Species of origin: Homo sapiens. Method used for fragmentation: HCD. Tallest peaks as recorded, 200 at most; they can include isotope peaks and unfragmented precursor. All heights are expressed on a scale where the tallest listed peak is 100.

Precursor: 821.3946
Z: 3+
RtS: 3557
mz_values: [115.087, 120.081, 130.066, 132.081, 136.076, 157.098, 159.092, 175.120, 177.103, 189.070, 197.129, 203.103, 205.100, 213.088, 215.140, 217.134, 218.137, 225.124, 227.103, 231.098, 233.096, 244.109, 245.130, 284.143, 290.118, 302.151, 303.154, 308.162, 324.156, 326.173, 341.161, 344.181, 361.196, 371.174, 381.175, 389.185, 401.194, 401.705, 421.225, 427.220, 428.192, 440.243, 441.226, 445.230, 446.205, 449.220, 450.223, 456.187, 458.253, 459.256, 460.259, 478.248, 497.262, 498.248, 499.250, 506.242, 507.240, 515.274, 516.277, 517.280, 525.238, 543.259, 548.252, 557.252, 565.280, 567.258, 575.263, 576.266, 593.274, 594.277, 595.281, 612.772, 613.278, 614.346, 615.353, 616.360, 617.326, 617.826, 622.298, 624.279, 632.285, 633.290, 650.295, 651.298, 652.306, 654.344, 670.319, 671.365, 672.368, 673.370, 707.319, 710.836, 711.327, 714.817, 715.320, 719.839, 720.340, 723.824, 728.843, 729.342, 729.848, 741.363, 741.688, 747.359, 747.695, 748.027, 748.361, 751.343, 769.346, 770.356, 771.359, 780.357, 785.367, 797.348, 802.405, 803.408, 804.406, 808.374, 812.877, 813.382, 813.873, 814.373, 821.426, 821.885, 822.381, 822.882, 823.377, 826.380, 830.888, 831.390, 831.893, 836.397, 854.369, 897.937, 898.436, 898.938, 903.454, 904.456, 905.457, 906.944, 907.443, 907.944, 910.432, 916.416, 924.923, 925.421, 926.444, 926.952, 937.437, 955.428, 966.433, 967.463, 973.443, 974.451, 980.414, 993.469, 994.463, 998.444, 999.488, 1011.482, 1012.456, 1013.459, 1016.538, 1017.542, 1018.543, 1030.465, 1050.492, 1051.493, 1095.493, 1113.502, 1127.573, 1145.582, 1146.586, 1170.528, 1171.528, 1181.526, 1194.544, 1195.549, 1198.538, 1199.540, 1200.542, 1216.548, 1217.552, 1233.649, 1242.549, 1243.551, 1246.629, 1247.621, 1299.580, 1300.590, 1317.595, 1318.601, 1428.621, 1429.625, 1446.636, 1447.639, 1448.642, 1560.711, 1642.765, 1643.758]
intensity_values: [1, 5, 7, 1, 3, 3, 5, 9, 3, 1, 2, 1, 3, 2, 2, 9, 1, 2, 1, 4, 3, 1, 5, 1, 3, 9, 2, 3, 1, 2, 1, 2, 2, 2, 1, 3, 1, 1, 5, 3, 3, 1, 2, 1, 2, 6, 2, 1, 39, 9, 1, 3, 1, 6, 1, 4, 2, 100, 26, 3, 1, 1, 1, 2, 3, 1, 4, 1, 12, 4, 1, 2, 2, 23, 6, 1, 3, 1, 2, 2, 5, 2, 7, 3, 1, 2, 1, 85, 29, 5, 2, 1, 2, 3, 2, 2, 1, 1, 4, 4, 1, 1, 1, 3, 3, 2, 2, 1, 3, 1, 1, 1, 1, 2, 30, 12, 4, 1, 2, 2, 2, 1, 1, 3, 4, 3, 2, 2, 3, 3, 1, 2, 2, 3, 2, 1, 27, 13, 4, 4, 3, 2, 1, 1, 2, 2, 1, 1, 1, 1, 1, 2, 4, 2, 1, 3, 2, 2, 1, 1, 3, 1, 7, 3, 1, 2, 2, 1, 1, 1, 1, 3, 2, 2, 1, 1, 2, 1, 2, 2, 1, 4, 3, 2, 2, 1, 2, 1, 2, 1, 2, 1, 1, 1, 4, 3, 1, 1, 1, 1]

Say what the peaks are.
| m/z | ion |
|---|---|
| 120.08 | F immonium |
| 157.10 | GV internal |
| 159.09 | W immonium |
| 175.12 | y1 |
| 177.10 | a2 |
| 189.07 | MG internal |
| 197.13 | LT-H2O internal |
| 203.10 | TE-CO internal |
| 205.10 | b2 |
| 213.09 | TE-H2O internal |
| 215.14 | LT internal |
| 217.13 | FP-CO internal |
| 218.14 | FP-CO internal 13C |
| 227.10 | PE internal |
| 231.10 | TE internal |
| 233.10 | TM internal |
| 244.11 | GW internal |
| 245.13 | FP internal |
| 284.14 | b3-H2O |
| 290.12 | TMG internal |
| 302.15 | b3 |
| 303.15 | b3 13C |
| 324.16 | PPE internal |
| 326.17 | TEL-H2O internal |
| 341.16 | GPW internal |
| 344.18 | TEL internal |
| 361.20 | y2 |
| 381.18 | GPPE internal |
| 389.19 | PFGS internal |
| 401.71 | y7++ |
| 421.23 | a4 |
| 440.24 | y3-H2O |
| 441.23 | y3-NH3 |
| 445.23 | TELT internal |
| 446.21 | PFGSG internal |
| 449.22 | b4 |
| 450.22 | b4 13C |
| 458.25 | y3 |
| 459.26 | y3 13C |
| 460.26 | y3 13C2 |
| 478.25 | a5 |
| 497.26 | y4-H2O |
| 498.25 | y4-NH3 |
| 499.25 | y4-NH3 13C |
| 506.24 | b5 |
| 515.27 | y4 |
| 516.28 | y4 13C |
| 517.28 | y4 13C2 |
| 543.26 | PFGSGP internal |
| 565.28 | a6 |
| 567.26 | PPEGW internal |
| 575.26 | b6-H2O |
| 576.27 | b6-H2O 13C |
| 593.27 | b6 |
| 594.28 | b6 13C |
| 595.28 | b6 13C2 |
| 614.35 | y5 |
| 615.35 | y5 13C |
| 616.36 | y5 13C2 |
| 622.30 | a7 |
| 632.29 | b7-H2O |
| 633.29 | b7-H2O 13C |
| 650.30 | b7 |
| 651.30 | b7 13C |
| 652.31 | b7 13C2 |
| 654.34 | y6-NH3 |
| 671.37 | y6 |
| 672.37 | y6 13C |
| 673.37 | y6 13C2 |
| 729.34 | b8-H2O |
| 802.41 | y7 |
| 803.41 | y7 13C |
| 804.41 | y7 13C2 |
| 897.94 | y16-H2O++ |
| 898.44 | y16-H2O++ 13C |
| 898.94 | y16-H2O++ 13C2 |
| 903.45 | y8 |
| 904.46 | y8 13C |
| 905.46 | y8 13C2 |
| 906.94 | y16++ |
| 907.44 | y16++ 13C |
| 907.94 | y16++ 13C2 |
| 926.44 | y17-H2O++ |
| 926.95 | y17-H2O++ 13C |
| 955.43 | b10-H2O |
| 973.44 | b10 |
| 974.45 | b10 13C |
| 1012.46 | b11-H2O |
| 1013.46 | b11-H2O 13C |
| 1016.54 | y9 |
| 1017.54 | y9 13C |
| 1018.54 | y9 13C2 |
| 1030.47 | b11 |
| 1127.57 | y10-H2O |
| 1145.58 | y10 |
| 1146.59 | y10 13C |
| 1198.54 | b12-H2O |
| 1199.54 | b12-H2O 13C |
| 1200.54 | b12-H2O 13C2 |
| 1216.55 | b12 |
| 1217.55 | b12 13C |
| 1246.63 | y11 |
| 1299.58 | b13-H2O |
| 1300.59 | b13-H2O 13C |
| 1317.60 | b13 |
| 1318.60 | b13 13C |
| 1428.62 | b14-H2O |
| 1429.63 | b14-H2O 13C |
| 1446.64 | b14 |
| 1447.64 | b14 13C |
| 1448.64 | b14 13C2 |
| 1642.77 | b16-H2O |
| 1643.76 | b16-H2O 13C |

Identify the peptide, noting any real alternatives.
GFPFGSGPPEGWTELTMGVGPWR (99%)

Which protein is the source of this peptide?
FK506-binding protein-like (FKBPL, Q9UIM3), residues 130 to 152.